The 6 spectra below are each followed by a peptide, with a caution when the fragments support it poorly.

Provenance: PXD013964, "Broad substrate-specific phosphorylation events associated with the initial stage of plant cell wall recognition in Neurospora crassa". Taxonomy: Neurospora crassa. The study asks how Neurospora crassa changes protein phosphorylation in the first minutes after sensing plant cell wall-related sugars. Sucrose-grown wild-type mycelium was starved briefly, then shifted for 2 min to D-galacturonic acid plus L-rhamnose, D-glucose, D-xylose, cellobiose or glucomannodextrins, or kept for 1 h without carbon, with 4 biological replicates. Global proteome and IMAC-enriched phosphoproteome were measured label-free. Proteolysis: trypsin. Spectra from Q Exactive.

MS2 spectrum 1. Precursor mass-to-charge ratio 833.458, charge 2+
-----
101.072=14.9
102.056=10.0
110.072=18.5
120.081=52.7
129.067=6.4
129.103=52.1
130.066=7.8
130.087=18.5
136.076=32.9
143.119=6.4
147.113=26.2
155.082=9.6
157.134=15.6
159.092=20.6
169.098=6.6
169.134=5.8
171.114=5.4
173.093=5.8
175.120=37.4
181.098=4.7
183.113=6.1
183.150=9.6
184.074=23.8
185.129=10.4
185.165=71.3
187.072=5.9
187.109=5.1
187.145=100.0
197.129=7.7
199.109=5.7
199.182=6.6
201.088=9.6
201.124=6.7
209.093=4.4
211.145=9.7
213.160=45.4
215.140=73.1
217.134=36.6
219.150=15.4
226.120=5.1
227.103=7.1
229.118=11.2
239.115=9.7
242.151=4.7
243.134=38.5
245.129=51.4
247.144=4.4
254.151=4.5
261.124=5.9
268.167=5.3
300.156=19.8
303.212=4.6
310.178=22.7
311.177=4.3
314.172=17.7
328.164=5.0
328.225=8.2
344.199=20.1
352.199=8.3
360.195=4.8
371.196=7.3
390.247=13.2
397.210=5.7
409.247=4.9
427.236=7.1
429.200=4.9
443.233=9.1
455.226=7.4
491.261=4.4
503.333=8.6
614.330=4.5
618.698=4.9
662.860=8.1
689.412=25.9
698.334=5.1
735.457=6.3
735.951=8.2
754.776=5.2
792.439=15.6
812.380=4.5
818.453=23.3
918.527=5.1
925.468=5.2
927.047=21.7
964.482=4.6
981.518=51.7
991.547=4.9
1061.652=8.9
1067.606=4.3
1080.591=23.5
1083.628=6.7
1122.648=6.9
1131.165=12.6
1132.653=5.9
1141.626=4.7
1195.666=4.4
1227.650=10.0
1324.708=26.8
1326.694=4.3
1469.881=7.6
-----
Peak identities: 102.06 (imm E), 120.08 (imm F), 136.08 (imm Y), 159.09 (imm W), 175.12 (y1), 185.17 (a2), 213.16 (b2), 303.21 (y2), 344.20 (internal PFV), 390.25 (y3), 491.26 (y7 2+), 503.33 (y4), 614.33 (y9 2+), 662.86 (y10 2+), 689.41 (y5), 818.45 (y6), 964.48 (y7-NH3), 981.52 (y7), 1080.59 (y8), 1227.65 (y9), 1324.71 (y10)
Rank 1: VLEPFVYEWISKR (0.99)
Elemental formula: C81H120N18O20 | Protein match: D-lactate dehydrogenase (cytochrome) (NCU06441, Q7RYX6)

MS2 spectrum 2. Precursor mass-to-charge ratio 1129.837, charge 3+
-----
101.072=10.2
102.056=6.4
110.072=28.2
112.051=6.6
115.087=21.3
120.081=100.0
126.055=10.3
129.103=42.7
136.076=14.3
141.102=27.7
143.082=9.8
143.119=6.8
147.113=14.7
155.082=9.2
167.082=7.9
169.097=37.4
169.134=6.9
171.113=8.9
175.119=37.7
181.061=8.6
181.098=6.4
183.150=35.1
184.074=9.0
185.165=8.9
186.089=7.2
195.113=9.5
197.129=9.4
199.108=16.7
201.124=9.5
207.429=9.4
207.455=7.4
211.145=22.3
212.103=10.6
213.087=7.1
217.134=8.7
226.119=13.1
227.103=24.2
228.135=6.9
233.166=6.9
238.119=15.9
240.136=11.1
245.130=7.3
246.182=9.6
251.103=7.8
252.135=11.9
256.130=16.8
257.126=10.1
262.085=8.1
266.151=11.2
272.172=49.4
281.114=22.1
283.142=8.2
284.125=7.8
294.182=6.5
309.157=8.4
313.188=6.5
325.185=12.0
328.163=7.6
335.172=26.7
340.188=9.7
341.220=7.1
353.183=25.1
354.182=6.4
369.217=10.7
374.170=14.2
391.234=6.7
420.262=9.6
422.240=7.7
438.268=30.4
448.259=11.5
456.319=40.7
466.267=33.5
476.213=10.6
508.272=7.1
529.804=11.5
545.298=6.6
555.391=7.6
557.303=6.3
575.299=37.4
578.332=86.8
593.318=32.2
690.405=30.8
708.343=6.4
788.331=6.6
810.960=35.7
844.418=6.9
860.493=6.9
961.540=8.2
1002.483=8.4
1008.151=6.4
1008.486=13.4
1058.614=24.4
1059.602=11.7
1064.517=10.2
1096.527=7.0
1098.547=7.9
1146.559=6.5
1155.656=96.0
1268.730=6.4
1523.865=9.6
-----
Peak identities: 102.06 (imm E), 120.08 (imm F), 175.12 (y1), 238.12 (internal PGT-H2O), 252.14 (internal PPG), 256.13 (internal PGT), 262.09 (b2), 325.19 (internal GLPG), 353.18 (internal PPGT), 374.17 (internal PEF), 422.24 (y8-NH3 2+), 466.27 (internal PPGTL), 529.80 (y10 2+), 578.33 (y11 2+), 690.41 (y6), 810.96 (y16 2+), 860.49 (y8), 961.54 (y9), 1058.61 (y10), 1155.66 (y11), 1268.73 (y12), 1523.87 (y15)
Rank 1: NM[Oxidation]SDT[Phospho]EDDMKMPEFPPGTLPPTGLPGTFLR (0.35) / NM[Oxidation]S[Phospho]DTEDDMKMPEFPPGTLPPTGLPGTFLR (0.35) / NMS[Phospho]DTEDDM[Oxidation]KMPEFPPGTLPPTGLPGTFLR (0.10) / NMS[Phospho]DTEDDMKM[Oxidation]PEFPPGTLPPTGLPGTFLR (0.10)
Protein match: Na(+)/H(+) antiporter 2 (NCU00430, Q7RXS9)

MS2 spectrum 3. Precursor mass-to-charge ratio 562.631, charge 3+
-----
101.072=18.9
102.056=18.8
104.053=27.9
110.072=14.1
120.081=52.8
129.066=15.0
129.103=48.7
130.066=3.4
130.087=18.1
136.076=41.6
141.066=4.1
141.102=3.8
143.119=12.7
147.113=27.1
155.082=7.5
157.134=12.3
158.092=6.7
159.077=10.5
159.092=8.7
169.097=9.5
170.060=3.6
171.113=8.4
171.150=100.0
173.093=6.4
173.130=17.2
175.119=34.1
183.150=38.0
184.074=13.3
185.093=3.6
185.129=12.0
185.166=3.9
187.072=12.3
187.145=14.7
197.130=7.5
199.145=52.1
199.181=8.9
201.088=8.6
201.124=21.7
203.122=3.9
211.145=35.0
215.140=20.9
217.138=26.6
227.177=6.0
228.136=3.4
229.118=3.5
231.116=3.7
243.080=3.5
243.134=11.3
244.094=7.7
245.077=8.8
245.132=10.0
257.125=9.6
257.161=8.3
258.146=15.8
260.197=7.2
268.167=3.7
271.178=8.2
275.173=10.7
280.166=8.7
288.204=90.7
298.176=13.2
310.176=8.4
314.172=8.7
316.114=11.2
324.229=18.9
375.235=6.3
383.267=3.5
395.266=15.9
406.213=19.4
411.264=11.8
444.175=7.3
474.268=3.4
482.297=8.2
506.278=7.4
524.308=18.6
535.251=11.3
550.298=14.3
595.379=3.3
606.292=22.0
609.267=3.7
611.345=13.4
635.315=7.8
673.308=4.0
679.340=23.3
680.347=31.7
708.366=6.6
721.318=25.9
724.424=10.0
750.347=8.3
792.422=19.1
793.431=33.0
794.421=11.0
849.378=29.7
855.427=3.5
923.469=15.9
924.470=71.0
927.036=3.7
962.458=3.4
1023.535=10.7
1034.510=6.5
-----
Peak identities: 101.07 (imm Q), 102.06 (imm E), 104.05 (imm M), 129.10 (y1-H2O), 130.09 (y1-NH3), 147.11 (y1), 173.13 (a2), 201.12 (b2), 257.16 (y2-H2O), 258.15 (y2-NH3), 275.17 (y2), 280.17 (b3-H2O), 298.18 (b3), 383.27 (a4), 406.21 (y3), 411.26 (b4), 535.25 (y4), 595.38 (b6), 606.29 (y5), 721.32 (y6), 724.42 (b7), 849.38 (y8), 962.46 (y9)
Rank 1: ISPILAEIGADAEMQK (0.99)
Elemental formula: C73H124N18O25S | Protein match: Eukaryotic translation initiation factor 3 subunit A (eif3a, Q7RWT1)

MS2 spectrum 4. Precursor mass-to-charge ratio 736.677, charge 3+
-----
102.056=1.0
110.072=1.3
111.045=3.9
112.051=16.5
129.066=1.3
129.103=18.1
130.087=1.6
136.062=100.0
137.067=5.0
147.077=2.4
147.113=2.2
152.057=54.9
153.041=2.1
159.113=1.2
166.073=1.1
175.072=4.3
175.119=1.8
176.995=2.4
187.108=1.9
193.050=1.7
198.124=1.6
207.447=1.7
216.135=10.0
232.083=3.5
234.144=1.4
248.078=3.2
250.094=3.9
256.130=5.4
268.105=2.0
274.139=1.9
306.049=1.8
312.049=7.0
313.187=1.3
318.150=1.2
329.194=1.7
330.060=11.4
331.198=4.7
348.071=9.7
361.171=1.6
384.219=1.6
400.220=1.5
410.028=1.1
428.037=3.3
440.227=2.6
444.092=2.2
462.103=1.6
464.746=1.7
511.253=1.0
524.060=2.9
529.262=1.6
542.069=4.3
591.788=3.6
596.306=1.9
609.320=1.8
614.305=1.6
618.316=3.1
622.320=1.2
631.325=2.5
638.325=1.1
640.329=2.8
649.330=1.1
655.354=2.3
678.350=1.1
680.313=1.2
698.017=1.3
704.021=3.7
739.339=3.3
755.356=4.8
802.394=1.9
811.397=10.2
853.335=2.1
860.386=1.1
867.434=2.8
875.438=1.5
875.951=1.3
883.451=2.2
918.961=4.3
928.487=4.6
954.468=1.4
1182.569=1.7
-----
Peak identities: 102.06 (imm E), 129.10 (y1-H2O), 130.09 (y1-NH3), 147.08 (a2), 147.11 (y1), 175.07 (b2), 216.14 (y2-H2O), 234.14 (y2), 256.13 (b3-H2O), 274.14 (b3), 313.19 (y3-H2O), 331.20 (y3), 361.17 (b4), 400.22 (y4-H3PO4), 440.23 (internal PARD), 464.75 (b9 2+), 529.26 (y5-H3PO4), 591.79 (y11-H3PO4 2+), 614.31 (b12 2+), 640.33 (b7-NH3), 678.35 (b13 2+), 704.02 (precursor-H3PO4 3+), 755.36 (y7-H3PO4), 811.40 (y15-H3PO4 2+), 853.34 (y7), 860.39 (y15 2+), 875.44 (y16-H3PO4 2+), 883.45 (y8-H3PO4), 918.96 (y17-H3PO4 2+), 928.49 (b9), 1182.57 (y11-H3PO4)
Rank 1: SSVSKPARDPSDKPEES[Phospho]PSK (0.99)
Elemental formula: C88H147N26O38P | Protein match: GTP cyclohydrolase 1 (gch-1, P51599)

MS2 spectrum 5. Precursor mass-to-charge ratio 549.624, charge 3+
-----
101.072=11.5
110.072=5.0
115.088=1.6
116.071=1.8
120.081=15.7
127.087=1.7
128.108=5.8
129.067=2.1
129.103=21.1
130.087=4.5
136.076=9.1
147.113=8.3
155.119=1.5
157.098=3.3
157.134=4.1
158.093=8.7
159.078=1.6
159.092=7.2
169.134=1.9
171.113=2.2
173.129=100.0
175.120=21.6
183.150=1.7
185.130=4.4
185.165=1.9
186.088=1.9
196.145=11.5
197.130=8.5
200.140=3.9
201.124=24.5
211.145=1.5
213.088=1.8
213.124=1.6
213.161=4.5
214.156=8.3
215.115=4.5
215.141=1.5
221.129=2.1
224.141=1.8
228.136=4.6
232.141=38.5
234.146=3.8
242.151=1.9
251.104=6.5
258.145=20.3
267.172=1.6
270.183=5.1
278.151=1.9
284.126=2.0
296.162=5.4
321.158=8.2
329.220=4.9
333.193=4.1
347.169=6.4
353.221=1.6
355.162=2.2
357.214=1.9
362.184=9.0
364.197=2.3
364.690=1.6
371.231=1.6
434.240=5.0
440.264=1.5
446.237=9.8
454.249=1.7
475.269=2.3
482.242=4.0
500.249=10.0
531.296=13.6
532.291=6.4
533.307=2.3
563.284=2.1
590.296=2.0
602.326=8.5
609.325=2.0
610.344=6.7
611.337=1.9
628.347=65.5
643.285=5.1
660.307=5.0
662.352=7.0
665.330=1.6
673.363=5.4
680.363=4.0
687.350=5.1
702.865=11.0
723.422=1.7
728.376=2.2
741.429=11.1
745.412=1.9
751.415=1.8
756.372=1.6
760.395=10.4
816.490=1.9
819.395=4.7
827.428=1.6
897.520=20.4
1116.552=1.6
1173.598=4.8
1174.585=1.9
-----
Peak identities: 120.08 (imm F), 129.10 (y1-H2O), 130.09 (y1-NH3), 147.11 (y1), 159.09 (imm W), 200.14 (b2), 333.19 (y2), 475.27 (y4), 563.28 (b5), 590.30 (y5), 662.35 (b6), 665.33 (y12-NH3 2+), 687.35 (y6)
Rank 1: KATDFVLANPDAAWK (0.90)
Elemental formula: C76H115N19O22 | Protein match: 4-amino-5-hydroxymethyl-2-methylpyrimidine phosphate synthase (nmt-1, A7UXC1)

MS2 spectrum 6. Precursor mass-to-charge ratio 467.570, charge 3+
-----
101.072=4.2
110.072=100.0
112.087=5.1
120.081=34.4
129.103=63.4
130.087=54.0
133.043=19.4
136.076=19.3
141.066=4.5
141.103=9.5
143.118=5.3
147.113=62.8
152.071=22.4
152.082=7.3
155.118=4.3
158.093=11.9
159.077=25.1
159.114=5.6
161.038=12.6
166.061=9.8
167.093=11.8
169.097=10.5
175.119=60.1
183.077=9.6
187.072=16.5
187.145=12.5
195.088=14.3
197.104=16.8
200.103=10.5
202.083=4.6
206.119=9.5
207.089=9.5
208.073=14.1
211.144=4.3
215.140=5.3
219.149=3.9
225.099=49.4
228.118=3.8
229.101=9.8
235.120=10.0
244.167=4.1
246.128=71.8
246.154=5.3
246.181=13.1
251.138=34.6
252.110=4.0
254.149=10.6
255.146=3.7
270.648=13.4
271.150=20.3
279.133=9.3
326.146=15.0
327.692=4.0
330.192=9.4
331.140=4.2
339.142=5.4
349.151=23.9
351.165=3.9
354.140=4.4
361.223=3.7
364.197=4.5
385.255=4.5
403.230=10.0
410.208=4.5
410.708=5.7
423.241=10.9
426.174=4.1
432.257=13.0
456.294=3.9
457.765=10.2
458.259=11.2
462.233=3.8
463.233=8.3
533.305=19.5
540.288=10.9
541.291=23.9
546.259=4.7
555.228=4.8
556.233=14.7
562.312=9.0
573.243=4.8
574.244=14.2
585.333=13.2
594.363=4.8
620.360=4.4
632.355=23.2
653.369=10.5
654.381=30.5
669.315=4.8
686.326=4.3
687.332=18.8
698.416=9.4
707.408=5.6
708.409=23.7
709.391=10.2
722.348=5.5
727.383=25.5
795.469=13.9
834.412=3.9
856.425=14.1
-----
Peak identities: 110.07 (imm H), 112.09 (imm R-NH3), 133.04 (a1), 158.09 (y1-NH3), 175.12 (y1), 246.13 (a2), 331.14 (b3), 361.22 (y3), 364.20 (y7 2+), 432.26 (y4), 533.31 (y5), 727.38 (y7), 856.43 (y8)
Rank 1: C[Carbamidomethyl]IGTLEGHTASVR (0.99)
Elemental formula: C57H97N19O20S | Protein match: Mitochondrial division protein 1 (mdv1, Q7S8R5)